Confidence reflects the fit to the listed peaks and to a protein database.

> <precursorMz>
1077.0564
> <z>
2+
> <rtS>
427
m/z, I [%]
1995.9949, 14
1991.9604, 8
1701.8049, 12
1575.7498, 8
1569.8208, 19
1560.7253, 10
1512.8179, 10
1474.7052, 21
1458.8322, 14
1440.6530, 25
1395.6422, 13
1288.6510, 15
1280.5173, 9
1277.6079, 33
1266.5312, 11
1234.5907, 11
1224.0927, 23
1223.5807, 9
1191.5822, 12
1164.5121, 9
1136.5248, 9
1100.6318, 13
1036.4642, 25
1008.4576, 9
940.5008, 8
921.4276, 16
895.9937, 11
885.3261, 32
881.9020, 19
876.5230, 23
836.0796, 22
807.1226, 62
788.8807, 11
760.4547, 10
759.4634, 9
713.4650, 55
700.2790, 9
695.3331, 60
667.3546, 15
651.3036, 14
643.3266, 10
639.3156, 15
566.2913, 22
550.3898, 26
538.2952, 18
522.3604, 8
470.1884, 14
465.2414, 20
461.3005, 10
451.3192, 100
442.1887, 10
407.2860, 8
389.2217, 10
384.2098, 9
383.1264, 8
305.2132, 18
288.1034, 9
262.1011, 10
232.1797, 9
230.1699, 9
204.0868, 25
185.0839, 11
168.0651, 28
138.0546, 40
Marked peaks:
m/z 451.3192: y1
m/z 550.3898: y2
m/z 713.4650: y3
m/z 876.5230: y4
m/z 465.2414: b1
m/z 566.2913: b2
m/z 695.3331: b3
m/z 921.4276: b5
m/z 1036.4642: b6
m/z 1164.5121: b7
m/z 1277.6079: b8
m/z 1440.6530: b9
m/z 1100.6318: y6-NH3
m/z 1569.8208: y10-H2O
m/z 538.2952: a2
m/z 1008.4576: a6
m/z 1136.5248: a7
m/z 470.1884: int. PEDQ
m/z 305.2132: tag ion
Possible identities: {"(tmtpro)-C(cam)TEPEDQLYYVK(tmtpro)": 0.99}
Modified residues: a TMTpro tag on the N-terminus, carbamidomethylation on C1 and a TMTpro tag on K12
Precursor error: -1.2 ppm
Cleavages seen: 10 of 11
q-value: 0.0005
Protein: Probable serine carboxypeptidase CPVL (CPVL, Q9H3G5)
Protein positions: 320-331
Taxon: Homo sapiens
Order not shown by the fragments: P4-E5

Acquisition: The sample originates from Homo sapiens. Recorded for this sample: run type: fraction series; material: spinal cord tissue; extract: high-pH reversed-phase peptide fraction; fraction: 60. The protease used was trypsin. MS2 spectra: HCD, acquired on Orbitrap Astral.